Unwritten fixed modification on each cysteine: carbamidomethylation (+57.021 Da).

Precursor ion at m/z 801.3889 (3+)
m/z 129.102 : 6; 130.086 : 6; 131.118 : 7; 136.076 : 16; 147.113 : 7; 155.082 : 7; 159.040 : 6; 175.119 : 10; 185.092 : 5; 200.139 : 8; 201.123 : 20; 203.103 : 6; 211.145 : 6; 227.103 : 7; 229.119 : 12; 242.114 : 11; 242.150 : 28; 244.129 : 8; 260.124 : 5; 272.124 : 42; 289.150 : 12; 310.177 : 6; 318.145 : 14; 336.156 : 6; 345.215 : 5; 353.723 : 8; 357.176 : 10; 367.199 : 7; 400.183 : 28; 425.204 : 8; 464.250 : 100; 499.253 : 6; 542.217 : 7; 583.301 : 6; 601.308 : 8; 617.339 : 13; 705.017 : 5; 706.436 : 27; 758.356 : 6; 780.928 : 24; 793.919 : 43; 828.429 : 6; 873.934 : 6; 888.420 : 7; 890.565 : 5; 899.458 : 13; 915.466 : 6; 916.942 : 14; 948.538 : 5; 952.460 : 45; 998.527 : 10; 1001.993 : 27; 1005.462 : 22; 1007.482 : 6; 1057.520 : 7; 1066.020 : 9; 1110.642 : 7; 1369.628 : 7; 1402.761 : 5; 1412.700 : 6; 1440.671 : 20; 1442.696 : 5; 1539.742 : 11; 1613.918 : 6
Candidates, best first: {"[+43.0058]-DIQVASNEILRDPCFHPGYK": "almost certain, 99%"}
Modifications: carbamylation on the N-terminus
Monoisotopic mass: 2401.1485 Da
Matched intensity: 53%
Precursor neutral mass: 2401.145 Da
Residues the ladder does not order: S6-D12, P13-F15
Ions assigned: y1 at 147.113, y2 at 310.177, y3 at 367.199, y4 at 464.250, y5 at 601.308, y8 at 1005.462, y15(2+) at 916.942, y16(2+) at 952.460, y17(2+) at 1001.993, y18(2+) at 1066.020, b1 at 159.040, b2 at 272.124, b3 at 400.183, b4 at 499.253, y1-H2O at 129.102, y1-NH3 at 130.086, y18-NH3(2+) at 1057.520, a2 at 244.129, PG internal at 155.082, IQ internal at 242.150, PGY internal at 318.145, NEI internal at 357.176, PCFH internal at 542.217, imm Y at 136.076

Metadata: The origin of the sample is Homo sapiens. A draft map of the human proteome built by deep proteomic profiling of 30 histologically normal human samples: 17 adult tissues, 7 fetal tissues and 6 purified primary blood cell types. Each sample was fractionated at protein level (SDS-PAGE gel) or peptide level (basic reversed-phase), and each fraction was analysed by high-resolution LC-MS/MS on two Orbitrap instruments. Sample conditions: clinical group: histologically normal; time: adult; material: monocytes; extract: basic reversed-phase peptide fractionation; method: basic reversed-phase fractionation, LTQ Orbitrap Elite; fraction: 12. The digesting enzyme was trypsin. Fragmentation type: HCD.